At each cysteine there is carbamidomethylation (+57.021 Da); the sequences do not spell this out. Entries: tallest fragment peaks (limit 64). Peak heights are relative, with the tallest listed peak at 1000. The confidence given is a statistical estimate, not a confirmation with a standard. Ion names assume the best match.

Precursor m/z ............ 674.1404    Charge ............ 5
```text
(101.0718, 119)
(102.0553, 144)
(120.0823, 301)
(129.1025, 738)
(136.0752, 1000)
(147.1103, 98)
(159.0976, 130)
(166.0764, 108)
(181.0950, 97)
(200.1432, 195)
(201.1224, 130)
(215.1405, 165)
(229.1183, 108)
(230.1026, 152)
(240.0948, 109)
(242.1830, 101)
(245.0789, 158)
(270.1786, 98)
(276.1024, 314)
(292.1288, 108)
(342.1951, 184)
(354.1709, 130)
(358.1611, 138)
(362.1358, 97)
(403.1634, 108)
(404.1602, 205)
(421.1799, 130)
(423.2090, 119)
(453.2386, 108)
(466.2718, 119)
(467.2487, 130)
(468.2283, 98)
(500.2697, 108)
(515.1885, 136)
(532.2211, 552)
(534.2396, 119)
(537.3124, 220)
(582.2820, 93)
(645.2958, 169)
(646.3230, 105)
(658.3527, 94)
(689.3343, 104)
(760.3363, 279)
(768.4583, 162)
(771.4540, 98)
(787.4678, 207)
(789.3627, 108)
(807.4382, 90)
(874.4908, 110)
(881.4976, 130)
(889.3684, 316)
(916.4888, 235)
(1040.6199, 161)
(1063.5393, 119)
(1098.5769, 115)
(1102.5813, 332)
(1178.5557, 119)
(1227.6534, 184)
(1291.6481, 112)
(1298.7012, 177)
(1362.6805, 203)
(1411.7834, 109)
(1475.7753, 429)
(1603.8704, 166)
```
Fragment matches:
ion	m/z
Y immonium	136.08
y1-H2O	129.10
b4	532.22
y12	1475.78
b7	889.37
b2	276.10
b6	760.34
y7	916.49
y4	537.31
y6	787.47
b3	404.16
y11	1362.68
y10-CH4SO	1227.65
b5	645.30
y13	1603.87
int. DE	245.08
E immonium	102.06
int. LDE	358.16
b4-NH3	515.19
int. LD-CO	201.12
y8	1063.54
y9	1178.56
Q immonium	101.07
y3	466.27
y10	1291.65
int. YQ	292.13
int. LD	229.12
y10++	646.32
y1	147.11
Candidate: M(ox)QQQLDEYQELLDIKLALDM(ox)EIHAYRK (0.99)
Elemental formula: C147H236N38O48S2 | Precursor error: +0.6 ppm | Cleavages seen: 17 of 26 | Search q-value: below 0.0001 | From protein: Prelamin-A/C (LMNA, P02545) | Residues: 352-378 | Organism: Homo sapiens | Neutral mass: 3365.666 Da | Order not shown by the fragments: M1-Q2, Y8-I14, I22-H23, Y25-R26

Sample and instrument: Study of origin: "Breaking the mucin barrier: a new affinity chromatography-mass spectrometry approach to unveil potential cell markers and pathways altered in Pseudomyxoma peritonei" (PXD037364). Species in the dataset: Homo sapiens and Trypanosoma cruzi cruzi. The proteins had been digested by trypsin. Which instrument? TripleTOF 6600.